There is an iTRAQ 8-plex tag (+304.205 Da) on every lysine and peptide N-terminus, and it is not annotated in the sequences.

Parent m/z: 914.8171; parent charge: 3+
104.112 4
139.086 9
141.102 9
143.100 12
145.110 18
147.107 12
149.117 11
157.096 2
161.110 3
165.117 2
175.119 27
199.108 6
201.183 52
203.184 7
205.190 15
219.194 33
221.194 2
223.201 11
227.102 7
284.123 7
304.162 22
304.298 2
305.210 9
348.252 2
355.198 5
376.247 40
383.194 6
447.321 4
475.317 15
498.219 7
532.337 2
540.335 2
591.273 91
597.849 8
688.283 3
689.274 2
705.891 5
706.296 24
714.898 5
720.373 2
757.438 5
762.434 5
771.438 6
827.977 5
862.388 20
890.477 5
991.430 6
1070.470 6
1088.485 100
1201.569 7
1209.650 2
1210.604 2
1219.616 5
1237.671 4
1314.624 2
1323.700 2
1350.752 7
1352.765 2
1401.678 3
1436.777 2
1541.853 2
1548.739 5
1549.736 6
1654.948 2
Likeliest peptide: AVGKDDFSLIPEGVN[Deamidated]GTEER (prob. 99%)
Modifications: deamidation on N15; Chemical formula: C105[13C]14H192N30[15N]2O41; Mass error: -1.4 ppm; Share of listed intensity explained: 66%; Observed mass: 2741.429 Da; Residues the ladder does not order: K4-D5, G13-V14, G16-E18
Annotation:
157.096 → int. VG
175.119 → y1
199.108 → int. PE-CO
227.102 → int. PE
284.123 → int. PEG
304.162 → y2
305.210 → cleaved tag
348.252 → a1
376.247 → b1
383.194 → int. PEGV
447.321 → a2
475.317 → b2
498.219 → int. PEGVN[Deamidated]
532.337 → b3
540.335 → b5^2
591.273 → y5
597.849 → b6^2
688.283 → y6-H2O
689.274 → y6-NH3
705.891 → b8-H2O^2
706.296 → y6
714.898 → b8^2
762.434 → b9-H2O^2
771.438 → b9^2
827.977 → b10^2
862.388 → y8
991.430 → y9
1070.470 → y10-H2O
1088.485 → y10
1201.569 → y11
1401.678 → y13
1541.853 → b9
1548.739 → y14
1549.736 → y14 M+1
1654.948 → b10

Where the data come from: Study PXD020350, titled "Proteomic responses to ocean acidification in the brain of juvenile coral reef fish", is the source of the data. The sample was obtained from Acanthochromis polyacanthus. Recorded for this sample: material: whole brain; time: juvenile, 5 weeks old; extract: protein, tryptic peptides, SCX fractionated; mixed channels: control and elevated CO2 (short-term, long-term, inter-generational) for sensitive and tolerant parental phenotypes. enzyme=trypsin. Measured on Q Exactive HF.